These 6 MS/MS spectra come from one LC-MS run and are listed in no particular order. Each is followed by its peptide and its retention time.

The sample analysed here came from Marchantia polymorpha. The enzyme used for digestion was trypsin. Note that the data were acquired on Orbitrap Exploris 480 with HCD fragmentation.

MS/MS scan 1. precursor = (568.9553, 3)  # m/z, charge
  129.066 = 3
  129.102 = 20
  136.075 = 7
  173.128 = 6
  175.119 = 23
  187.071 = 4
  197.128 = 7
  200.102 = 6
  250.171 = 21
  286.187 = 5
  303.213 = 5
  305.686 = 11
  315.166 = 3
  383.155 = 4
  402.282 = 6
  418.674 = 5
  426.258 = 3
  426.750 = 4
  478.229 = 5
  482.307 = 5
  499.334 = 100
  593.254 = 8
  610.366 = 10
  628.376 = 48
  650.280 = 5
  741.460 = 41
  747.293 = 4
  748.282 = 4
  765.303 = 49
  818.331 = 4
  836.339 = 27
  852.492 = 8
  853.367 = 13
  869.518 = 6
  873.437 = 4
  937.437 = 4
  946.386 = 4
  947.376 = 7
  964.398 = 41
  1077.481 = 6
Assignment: KGEYDGDAQIEPVKR
How sure: confident
Annotation:
Y immonium	136.08
y1	175.12
GE internal	187.07
PV internal	197.13
AQ internal	200.10
y4 2+	250.17
y2-NH3	286.19
y2	303.21
y5-H2O 2+	305.69
b3	315.17
b7 2+	383.16
y3	402.28
b8 2+	418.67
y7-H2O 2+	426.26
y7-NH3 2+	426.75
b4	478.23
y4-NH3	482.31
y4	499.33
b5	593.25
y5-H2O	610.37
y5	628.38
b6	650.28
y6	741.46
b7-H2O	747.29
b7-NH3	748.28
b7	765.30
b8-H2O	818.33
b8	836.34
y7-NH3	852.49
y7	869.52
b9-H2O	946.39
b9-NH3	947.38
b9	964.40
b10	1077.48
Retention time: 34.5 min

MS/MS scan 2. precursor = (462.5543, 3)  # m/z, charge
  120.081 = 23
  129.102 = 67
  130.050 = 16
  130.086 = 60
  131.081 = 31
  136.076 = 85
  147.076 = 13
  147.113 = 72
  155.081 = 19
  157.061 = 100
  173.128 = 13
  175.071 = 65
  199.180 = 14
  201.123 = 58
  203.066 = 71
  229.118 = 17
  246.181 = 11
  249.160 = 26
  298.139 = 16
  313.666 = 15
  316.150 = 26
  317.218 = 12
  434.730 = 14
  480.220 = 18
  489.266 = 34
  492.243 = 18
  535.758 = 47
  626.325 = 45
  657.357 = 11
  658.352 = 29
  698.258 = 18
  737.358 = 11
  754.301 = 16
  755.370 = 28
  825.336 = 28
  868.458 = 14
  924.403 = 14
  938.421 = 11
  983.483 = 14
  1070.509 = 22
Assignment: SDLSDLEHGDAVK
How sure: confident
Annotation:
y1-H2O	129.10
y1-NH3	130.09
y1	147.11
LS-CO internal	173.13
a2	175.07
LS internal	201.12
b2	203.07
DL internal	229.12
y2	246.18
b3-H2O	298.14
y6 2+	313.67
b3	316.15
y3	317.22
y8 2+	434.73
y5	489.27
y9 2+	492.24
y10 2+	535.76
y6	626.33
y7-H2O	737.36
y7	755.37
y8	868.46
y9	983.48
y10	1070.51
Retention time: 56.4 min

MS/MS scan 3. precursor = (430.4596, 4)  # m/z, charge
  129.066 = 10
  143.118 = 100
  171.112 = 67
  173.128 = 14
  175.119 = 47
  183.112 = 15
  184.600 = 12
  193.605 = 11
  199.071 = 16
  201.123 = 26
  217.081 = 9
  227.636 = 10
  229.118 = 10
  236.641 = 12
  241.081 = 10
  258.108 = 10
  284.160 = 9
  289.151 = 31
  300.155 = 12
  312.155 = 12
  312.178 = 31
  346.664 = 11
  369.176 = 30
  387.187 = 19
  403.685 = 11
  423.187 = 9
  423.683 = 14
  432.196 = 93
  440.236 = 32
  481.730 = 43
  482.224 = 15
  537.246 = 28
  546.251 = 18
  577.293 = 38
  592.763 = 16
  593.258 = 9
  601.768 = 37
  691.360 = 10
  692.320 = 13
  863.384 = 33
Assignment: AVESIQEVGNDHQHR
How sure: confident
Annotation:
a2	143.12
b2	171.11
SI-CO internal	173.13
y1	175.12
SI-H2O internal	183.11
ES-H2O internal	199.07
SI internal	201.12
ES internal	217.08
VE internal	229.12
QE internal	258.11
y4 2+	289.15
b3	300.16
y2	312.18
y5 2+	346.66
b4-H2O	369.18
b4	387.19
y6 2+	403.69
y7-H2O 2+	423.19
y7-NH3 2+	423.68
y7 2+	432.20
y3	440.24
y8 2+	481.73
y9-H2O 2+	537.25
y9 2+	546.25
y4	577.29
y10-NH3 2+	601.77
y5	692.32
y7	863.38
Retention time: 29.7 min

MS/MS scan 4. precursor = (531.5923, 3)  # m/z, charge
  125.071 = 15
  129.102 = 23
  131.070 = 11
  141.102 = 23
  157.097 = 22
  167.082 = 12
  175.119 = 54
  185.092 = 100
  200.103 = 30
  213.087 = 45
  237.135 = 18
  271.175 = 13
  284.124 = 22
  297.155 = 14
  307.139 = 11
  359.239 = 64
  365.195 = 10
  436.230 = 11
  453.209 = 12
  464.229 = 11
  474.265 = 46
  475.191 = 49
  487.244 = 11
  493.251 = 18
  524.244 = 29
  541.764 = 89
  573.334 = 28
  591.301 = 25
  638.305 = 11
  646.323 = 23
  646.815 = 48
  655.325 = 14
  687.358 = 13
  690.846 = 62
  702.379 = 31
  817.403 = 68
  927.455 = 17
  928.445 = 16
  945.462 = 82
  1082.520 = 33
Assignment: DPAQVHQDEVDALR
How sure: confident
Annotation:
y1	175.12
a2	185.09
AQ internal	200.10
b2	213.09
VH internal	237.14
y2-NH3	271.18
b3	284.12
PAQ internal	297.16
y3	359.24
QVH internal	365.20
AQVH internal	436.23
y8-H2O 2+	464.23
y4	474.27
y13 3+	493.25
y9 2+	541.76
y5	573.33
y10 2+	591.30
y11-H2O 2+	646.32
y11-NH3 2+	646.82
y11 2+	655.33
y12 2+	690.85
y6	702.38
y7	817.40
y8-H2O	927.46
y8	945.46
y9	1082.52
Retention time: 52.4 min

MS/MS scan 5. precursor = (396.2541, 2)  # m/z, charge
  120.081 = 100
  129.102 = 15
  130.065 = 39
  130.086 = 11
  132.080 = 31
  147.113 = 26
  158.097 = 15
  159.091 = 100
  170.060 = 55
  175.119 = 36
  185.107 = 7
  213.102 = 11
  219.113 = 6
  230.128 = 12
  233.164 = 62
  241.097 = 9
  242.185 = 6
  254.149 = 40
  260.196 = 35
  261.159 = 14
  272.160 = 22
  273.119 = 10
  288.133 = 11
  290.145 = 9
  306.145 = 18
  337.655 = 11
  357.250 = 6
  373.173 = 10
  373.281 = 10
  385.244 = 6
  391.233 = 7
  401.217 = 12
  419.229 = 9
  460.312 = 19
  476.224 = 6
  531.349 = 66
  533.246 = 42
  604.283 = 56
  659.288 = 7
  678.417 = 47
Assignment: LFASLLK
How sure: confident
Annotation:
F immonium	120.08
y1-H2O	129.10
y1-NH3	130.09
y1	147.11
FA internal	219.11
a2	233.16
y2-H2O	242.19
ASL-H2O internal	254.15
y2	260.20
b2	261.16
ASL internal	272.16
FAS-H2O internal	288.13
FAS internal	306.15
y3	373.28
ASLL internal	385.24
a4	391.23
b4-H2O	401.22
b4	419.23
y4	460.31
y5	531.35
y6	678.42
Retention time: 78.7 min

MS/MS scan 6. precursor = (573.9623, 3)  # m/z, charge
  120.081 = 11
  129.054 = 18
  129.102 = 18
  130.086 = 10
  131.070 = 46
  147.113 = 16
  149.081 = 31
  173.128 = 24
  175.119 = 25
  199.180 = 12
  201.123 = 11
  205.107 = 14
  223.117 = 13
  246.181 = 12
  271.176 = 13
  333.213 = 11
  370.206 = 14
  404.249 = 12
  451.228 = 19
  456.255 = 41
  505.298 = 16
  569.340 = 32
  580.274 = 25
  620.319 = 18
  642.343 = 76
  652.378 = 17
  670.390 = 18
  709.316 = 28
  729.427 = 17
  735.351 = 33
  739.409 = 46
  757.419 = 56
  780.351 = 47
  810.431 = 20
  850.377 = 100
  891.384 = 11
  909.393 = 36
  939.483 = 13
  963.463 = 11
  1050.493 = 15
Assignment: LRGEITSLDDDTASVK
How sure: confident
Annotation:
y1-H2O	129.10
y1-NH3	130.09
y1	147.11
SL-CO internal	173.13
SL internal	201.12
y2	246.18
y3	333.21
b7-H2O 2+	370.21
y4	404.25
b4	456.26
y5	505.30
b5	569.34
y6	620.32
b6-H2O	652.38
b6	670.39
a7	729.43
y7	735.35
b7-H2O	739.41
b7	757.42
y8	850.38
y9	963.46
y10	1050.49
Retention time: 56.1 min